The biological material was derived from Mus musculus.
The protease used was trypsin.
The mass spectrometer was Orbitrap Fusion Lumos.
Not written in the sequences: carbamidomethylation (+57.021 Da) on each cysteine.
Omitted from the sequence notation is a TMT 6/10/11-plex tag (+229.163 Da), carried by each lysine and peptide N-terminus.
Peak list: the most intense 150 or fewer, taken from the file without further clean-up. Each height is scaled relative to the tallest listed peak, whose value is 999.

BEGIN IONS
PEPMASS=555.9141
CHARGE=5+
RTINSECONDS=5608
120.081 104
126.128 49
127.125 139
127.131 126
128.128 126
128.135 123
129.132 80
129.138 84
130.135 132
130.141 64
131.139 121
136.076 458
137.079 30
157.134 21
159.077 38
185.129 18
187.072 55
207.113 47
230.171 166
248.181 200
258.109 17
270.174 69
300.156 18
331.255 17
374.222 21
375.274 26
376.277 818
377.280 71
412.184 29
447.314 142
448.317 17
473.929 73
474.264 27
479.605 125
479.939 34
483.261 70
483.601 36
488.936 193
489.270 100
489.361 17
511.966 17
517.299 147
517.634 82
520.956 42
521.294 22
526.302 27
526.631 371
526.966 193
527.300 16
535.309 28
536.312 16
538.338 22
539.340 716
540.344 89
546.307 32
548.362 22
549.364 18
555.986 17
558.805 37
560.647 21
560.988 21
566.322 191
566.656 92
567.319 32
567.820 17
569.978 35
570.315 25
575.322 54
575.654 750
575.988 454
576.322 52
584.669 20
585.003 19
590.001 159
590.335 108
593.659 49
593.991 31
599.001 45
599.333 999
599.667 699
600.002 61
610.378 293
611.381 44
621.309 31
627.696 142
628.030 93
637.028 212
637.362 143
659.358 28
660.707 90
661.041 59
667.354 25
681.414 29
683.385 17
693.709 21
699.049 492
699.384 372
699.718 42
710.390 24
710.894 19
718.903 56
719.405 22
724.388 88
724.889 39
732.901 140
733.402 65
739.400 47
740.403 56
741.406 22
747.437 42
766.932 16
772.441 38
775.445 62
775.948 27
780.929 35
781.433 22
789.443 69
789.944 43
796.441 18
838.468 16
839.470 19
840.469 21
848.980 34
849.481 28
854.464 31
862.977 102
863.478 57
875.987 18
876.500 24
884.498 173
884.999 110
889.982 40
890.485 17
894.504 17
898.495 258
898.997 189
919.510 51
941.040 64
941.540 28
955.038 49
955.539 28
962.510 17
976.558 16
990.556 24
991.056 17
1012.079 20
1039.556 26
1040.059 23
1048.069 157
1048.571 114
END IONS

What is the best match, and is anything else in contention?
GRELYERPPHLFAIADAAYK [99%]

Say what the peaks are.
- imm. F, 120.081
- tag reporter, 126.128
- tag reporter, 127.125
- tag reporter, 127.131
- tag reporter, 128.128
- tag reporter, 128.135
- tag reporter, 129.132
- tag reporter, 129.138
- tag reporter, 130.135
- tag reporter, 130.141
- tag reporter, 131.139
- imm. Y, 136.076
- imm. Y iso1, 137.079
- internal AI-CO, 157.134
- internal AD-CO, 159.077
- internal AI, 185.129
- internal AD, 187.072
- cleaved tag, 230.171
- internal ADA, 258.109
- y2^2, 270.174
- internal IAD, 300.156
- y1, 376.277
- y1 iso1, 377.280
- b10^3, 488.936
- b10^3 iso1, 489.270
- y8-H2O^2, 517.299
- y8^2, 526.302
- b11^3, 526.631
- b11^3 iso1, 526.966
- b11^3 iso2, 527.300
- y2, 539.340
- y2 iso1, 540.344
- b7-NH3^2, 558.805
- b12^3, 575.654
- b12^3 iso1, 575.988
- b12^3 iso2, 576.322
- b13^3, 599.333
- b13^3 iso1, 599.667
- b13^3 iso2, 600.002
- y3, 610.378
- y3 iso1, 611.381
- b14^3, 637.028
- b14^3 iso1, 637.362
- b15^3, 660.707
- b15^3 iso1, 661.041
- y4, 681.414
- b16^3, 699.049
- b16^3 iso1, 699.384
- b16^3 iso2, 699.718
- b10-NH3^2, 724.388
- b10-NH3^2 iso1, 724.889
- b10^2, 732.901
- b10^2 iso1, 733.402
- b11-NH3^2, 780.929
- b11-NH3^2 iso1, 781.433
- b11^2, 789.443
- b11^2 iso1, 789.944
- y5, 796.441
- b12-NH3^2, 854.464
- b12^2, 862.977
- b12^2 iso1, 863.478
- b13-NH3^2, 889.982
- b13-NH3^2 iso1, 890.485
- b13^2, 898.495
- b13^2 iso1, 898.997
- b14^2, 955.038
- b14^2 iso1, 955.539
- b15^2, 990.556
- b15^2 iso1, 991.056
- b16-NH3^2, 1039.556
- b16-NH3^2 iso1, 1040.059
- b16^2, 1048.069
- b16^2 iso1, 1048.571
Probably mixed in: AAYFGVYDTAK/3 at m/z 555.31, with y2 447.314, b3 535.309, y3 548.362, b5 739.400, b6 838.468